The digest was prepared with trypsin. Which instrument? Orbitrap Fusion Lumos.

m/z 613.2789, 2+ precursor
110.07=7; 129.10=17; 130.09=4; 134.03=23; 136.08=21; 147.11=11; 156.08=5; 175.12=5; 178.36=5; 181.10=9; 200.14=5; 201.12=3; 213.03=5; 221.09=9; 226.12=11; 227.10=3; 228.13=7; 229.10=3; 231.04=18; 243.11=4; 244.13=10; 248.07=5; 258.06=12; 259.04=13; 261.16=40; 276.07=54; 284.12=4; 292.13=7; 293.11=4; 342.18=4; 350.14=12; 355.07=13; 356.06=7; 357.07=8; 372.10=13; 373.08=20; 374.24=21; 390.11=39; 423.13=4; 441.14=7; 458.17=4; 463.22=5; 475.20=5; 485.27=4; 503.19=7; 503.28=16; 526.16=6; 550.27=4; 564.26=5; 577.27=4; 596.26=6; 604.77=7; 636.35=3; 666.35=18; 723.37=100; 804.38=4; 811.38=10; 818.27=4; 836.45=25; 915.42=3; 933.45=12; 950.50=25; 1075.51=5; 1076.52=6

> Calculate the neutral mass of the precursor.
The value is 1224.543 Da, the product of (m/z − 1.00728) and 2.

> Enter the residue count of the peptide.
A total of 10 residues.

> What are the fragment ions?
y1+ 147.11
y2+ 261.16
y3+ 374.24
y4+ 503.28
y5+ 666.35
y6+ 723.37
y7+ 836.45
y8+ 950.50
b2+ 276.07
b3+ 390.11
b4+ 503.19
y1-H2O+ 129.10
y1-NH3+ 130.09
y2-NH3+ 244.13
y4-H2O+ 485.27
b2-H2O+ 258.06
b2-NH3+ 259.04
b3-H2O+ 372.10
b3-NH3+ 373.08
a2+ 248.07
a4+ 475.20
parent-NH3++ 604.77
int(NL-CO) 200.14
int(GY) 221.09
int(NL) 228.13
int(YE) 293.11
int(GYE) 350.14
int(LGYE) 463.22
immonium Y 136.08

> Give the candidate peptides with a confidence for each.
C[+57.0215]N[+0.9840]NLGYEINK [99%]

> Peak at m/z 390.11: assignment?
m/z 390.11 = b3+; the first 3 residues (CNN), charge 1+.

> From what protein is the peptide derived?
Lipoprotein lipase (LPL, P06858), residues 310 to 319.

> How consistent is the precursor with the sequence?
By calculation the m/z is 613.2795, which means an error of -1.0 ppm.

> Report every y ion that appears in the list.
y1, y2, y3, y4, y5, y6, y7 and y8.